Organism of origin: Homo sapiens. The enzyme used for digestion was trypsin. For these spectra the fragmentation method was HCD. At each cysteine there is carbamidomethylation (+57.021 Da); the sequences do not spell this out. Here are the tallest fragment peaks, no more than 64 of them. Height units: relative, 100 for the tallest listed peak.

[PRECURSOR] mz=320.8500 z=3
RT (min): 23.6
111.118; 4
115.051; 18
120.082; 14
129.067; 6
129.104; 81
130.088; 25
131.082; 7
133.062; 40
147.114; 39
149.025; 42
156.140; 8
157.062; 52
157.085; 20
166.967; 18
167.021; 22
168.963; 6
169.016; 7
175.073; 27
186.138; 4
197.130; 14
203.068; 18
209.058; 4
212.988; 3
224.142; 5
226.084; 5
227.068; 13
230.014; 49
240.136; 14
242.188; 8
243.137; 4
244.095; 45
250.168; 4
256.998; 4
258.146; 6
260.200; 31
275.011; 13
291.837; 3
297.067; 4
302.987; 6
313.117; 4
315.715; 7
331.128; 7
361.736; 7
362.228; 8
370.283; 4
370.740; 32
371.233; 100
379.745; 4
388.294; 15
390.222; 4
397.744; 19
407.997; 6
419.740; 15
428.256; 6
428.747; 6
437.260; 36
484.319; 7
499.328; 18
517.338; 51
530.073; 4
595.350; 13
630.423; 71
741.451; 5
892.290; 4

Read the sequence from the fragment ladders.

Since the precursor at m/z 320.8500 has charge 3+, its neutral mass is 959.528 Da.

Starting from water plus a proton (19.018), the y series reads from the C-terminus:
y1 147.114: +128.096 = K
y2 260.200: +113.086 = L/I
y3 388.294: +128.094 = K
y4 517.338: +129.044 = E
y5 630.423: +113.085 = L/I
From the end of the y ladder to the whole peptide (MH+): 330.11 = a stretch that the mass alone does not identify

The b series goes from the N-terminus, and its starting value is a proton (1.007):
b2 203.068: +202.061 = a gap that may be A + M, or D + S (this step gives no order)
b3 331.128: +128.060 = Q

Result: (202.061 Da)QLEKLK, incomplete where a mass is shown. Mass does not tell L from I, so L stands for either.

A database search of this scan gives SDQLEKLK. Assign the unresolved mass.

SD weighs 202.059, for the gap of 202.061.
Peptide mass: 959.529 Da (calculated).

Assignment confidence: 90%
Annotation:
129.104: y1-H2O
130.088: y1-NH3
147.114: y1
175.073: a2
186.138: y3-NH3++
203.068: b2
240.136: int EK-H2O
242.188: y2-H2O
243.137: int LE
244.095: int DQ
250.168: y4-H2O++
258.146: int EK
260.200: y2
313.117: b3-H2O
315.715: y5++
331.128: b3
370.283: y3-H2O
370.740: y6-H2O++
371.233: y6-NH3++
379.745: y6++
388.294: y3
428.256: y7-H2O++
428.747: y7-NH3++
437.260: y7++
484.319: int LEKL
499.328: y4-H2O
517.338: y4
630.423: y5
741.451: y6-NH3